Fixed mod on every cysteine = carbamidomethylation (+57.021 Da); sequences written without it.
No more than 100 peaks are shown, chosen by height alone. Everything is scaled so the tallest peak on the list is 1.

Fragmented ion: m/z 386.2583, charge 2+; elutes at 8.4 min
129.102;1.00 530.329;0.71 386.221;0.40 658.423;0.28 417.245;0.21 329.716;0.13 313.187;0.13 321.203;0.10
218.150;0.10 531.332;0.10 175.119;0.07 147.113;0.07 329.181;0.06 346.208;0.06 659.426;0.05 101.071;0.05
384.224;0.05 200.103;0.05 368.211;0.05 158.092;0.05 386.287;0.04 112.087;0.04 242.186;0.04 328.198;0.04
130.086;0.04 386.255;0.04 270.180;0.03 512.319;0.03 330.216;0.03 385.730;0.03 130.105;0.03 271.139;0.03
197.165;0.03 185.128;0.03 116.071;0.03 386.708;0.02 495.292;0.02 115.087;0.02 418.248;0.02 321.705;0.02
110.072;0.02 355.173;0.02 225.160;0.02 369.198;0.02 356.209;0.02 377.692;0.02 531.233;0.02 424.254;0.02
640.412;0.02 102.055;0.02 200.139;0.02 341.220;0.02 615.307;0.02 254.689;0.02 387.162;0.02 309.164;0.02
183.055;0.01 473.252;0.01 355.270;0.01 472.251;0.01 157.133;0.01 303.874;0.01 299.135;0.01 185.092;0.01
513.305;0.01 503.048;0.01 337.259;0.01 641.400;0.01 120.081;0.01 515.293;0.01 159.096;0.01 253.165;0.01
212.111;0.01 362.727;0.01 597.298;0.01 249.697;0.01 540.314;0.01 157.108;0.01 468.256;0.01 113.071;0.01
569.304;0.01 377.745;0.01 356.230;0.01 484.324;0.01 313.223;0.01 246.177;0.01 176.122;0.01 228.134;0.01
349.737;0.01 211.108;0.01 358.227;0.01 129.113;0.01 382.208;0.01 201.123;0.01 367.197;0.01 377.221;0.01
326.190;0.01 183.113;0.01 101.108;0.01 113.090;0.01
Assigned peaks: [(147.11, "y1"), (218.15, "y2"), (346.21, "y3"), (417.25, "y4"), (530.33, "y5"), (658.42, "y6"), (329.72, "y6^2"), (242.19, "b2"), (355.27, "b3"), (129.10, "y1-H2O"), (130.09, "y1-NH3"), (200.14, "y2-H2O"), (201.12, "y2-NH3"), (328.20, "y3-H2O"), (329.18, "y3-NH3"), (513.31, "y5-NH3"), (641.40, "y6-NH3"), (321.20, "y6-NH3^2"), (225.16, "b2-NH3"), (337.26, "b3-H2O"), (377.75, "prec-NH3^2"), (386.26, "prec^2"), (157.13, "internal-LA-CO"), (185.13, "internal-LA"), (200.10, "internal-AQ"), (271.14, "internal-AQA"), (313.19, "internal-LAQ"), (313.22, "internal-KLA"), (384.22, "internal-LAQA"), (101.07, "imm(Q)"), (101.11, "imm(K)"), (130.11, "y1-H2O isotope"), (321.71, "y6-NH3^2 isotope"), (330.22, "y6^2 isotope"), (418.25, "y4 isotope"), (531.33, "y5 isotope"), (659.43, "y6 isotope")]
Peptide call: IKLAQAK
How sure: 99%
Close rivals: n/a
PTMs: none
Explained intensity: 71%
Bonds covered: 6 of 6
Taxon: Homo sapiens
Measured neutral mass: 770.502 Da

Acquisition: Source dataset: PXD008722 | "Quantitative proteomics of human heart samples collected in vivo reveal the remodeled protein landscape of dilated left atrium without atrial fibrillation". The sample was prepared from Homo sapiens. The sample: material: right atrium biopsy; clinical group: mitral valve regurgitation; fraction: 10. The proteins underwent trypsin digestion. The mass spectrometer used was Q Exactive, with HCD as the fragmentation method.